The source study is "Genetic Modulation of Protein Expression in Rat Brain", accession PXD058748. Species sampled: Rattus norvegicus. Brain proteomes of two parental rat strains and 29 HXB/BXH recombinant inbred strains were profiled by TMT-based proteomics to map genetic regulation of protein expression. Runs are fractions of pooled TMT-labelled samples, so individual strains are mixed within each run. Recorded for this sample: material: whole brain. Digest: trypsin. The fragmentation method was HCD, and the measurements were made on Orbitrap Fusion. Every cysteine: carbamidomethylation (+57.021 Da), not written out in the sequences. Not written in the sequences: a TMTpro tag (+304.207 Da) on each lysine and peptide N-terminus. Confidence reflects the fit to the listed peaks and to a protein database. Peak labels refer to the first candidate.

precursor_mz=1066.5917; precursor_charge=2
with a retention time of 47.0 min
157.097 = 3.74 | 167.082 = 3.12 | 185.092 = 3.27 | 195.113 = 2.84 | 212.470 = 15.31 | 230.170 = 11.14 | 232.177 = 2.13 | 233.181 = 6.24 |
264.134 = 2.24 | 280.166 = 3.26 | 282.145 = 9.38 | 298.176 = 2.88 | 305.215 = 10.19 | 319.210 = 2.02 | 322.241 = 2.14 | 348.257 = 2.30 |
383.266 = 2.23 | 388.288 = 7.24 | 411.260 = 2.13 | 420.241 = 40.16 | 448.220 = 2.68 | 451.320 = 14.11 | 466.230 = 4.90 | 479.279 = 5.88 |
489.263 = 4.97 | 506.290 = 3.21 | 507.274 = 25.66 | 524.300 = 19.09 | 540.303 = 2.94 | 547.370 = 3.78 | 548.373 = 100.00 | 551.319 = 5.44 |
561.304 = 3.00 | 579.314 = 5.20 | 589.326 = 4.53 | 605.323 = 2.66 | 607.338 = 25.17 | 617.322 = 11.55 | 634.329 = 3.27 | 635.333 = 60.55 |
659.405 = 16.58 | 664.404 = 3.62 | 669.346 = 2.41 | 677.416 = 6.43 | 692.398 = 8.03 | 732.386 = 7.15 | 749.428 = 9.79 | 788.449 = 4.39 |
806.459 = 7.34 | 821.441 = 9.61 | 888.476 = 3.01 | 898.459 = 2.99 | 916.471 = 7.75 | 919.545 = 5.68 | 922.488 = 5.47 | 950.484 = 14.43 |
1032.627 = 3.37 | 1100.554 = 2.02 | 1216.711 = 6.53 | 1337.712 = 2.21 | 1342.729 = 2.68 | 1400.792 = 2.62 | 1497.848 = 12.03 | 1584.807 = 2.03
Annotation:
y1: 451.320
y2: 548.373
y3: 677.416
y4: 806.459
y5: 919.545
y6: 1032.627
y8: 1216.711
y10: 1400.792
y11: 1497.848
y11(2+): 749.428
b1: 420.241
b2: 507.274
b3: 635.333
b4: 732.386
b6: 916.471
b8: 1100.554
b12: 1584.807
y3-18: 659.405
y4-18: 788.449
b2-18: 489.263
b3-18: 617.322
b6-18: 898.459
a2: 479.279
a3: 607.338
a6: 888.476
int(PS-28): 157.097
int(PS-18): 167.082
int(PS): 185.092
int(PP): 195.113
int(PPS-18): 264.134
int(PSL-18): 280.166
int(PPS): 282.145
int(PSL): 298.176
int(PSLL): 411.260
int(PPSPS): 466.230
int(PSLLE): 540.303
int(PPSPSL): 579.314
int(PSLLEE): 669.346
intact tag: 305.215
Peptide call: DSQPPSPSLLEEPK
Match probability: 99%
Competing matches: n/a
Monoisotopic mass: 2131.1658 Da
Precursor mass error: +1.4 ppm
Matched intensity: 76%
Bond coverage: 11 of 13
Measured neutral mass: 2131.169 Da